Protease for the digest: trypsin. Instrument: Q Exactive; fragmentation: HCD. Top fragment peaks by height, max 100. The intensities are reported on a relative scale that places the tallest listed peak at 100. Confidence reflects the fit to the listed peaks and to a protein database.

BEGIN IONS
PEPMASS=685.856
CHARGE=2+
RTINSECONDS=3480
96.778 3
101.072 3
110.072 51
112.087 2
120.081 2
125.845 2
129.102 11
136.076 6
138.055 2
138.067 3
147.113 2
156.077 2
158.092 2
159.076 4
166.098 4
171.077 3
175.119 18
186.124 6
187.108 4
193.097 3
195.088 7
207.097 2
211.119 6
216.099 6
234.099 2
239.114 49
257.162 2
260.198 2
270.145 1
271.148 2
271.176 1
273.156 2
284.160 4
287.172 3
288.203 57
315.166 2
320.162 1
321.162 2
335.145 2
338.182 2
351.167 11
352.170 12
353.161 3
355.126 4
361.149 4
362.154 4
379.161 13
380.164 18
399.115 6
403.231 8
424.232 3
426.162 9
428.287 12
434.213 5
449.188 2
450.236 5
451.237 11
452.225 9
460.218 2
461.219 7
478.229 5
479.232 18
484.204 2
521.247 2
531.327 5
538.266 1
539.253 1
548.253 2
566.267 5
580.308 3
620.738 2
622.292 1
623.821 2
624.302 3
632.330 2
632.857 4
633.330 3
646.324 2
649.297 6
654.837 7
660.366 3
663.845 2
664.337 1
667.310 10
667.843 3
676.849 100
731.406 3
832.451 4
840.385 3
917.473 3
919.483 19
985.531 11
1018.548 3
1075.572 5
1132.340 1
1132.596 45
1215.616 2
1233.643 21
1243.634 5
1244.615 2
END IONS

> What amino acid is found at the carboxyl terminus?
R, arginine.

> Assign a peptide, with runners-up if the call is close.
#1 HTGGVSTAETGVVR - 99%

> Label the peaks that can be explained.
110.07 = H immonium, 112.09 = R-NH3 immonium, 158.09 = y1-NH3, 159.08 = int(TG), 175.12 = y1, 187.11 = int(VS), 211.12 = a2, 216.10 = int(TGG), 239.11 = b2, 257.16 = y2-NH3, 315.17 = int(TGGV), 335.15 = b4-H2O, 353.16 = b4, 424.23 = a5, 434.21 = b5-H2O, 451.24 = y9-H2O++, 452.23 = b5, 521.25 = b6-H2O, 531.33 = y5, 539.25 = b6, 622.29 = b7-H2O, 660.37 = y6, 676.85 = precursor-H2O++, 731.41 = y7, 832.45 = y8, 840.39 = b9, 919.48 = y9, 1018.55 = y10, 1075.57 = y11, 1132.60 = y12, 1233.64 = y13

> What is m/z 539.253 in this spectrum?
m/z: 539.253 | Ion: b6 | Description: the first 6 residues (HTGGVS), charge 1+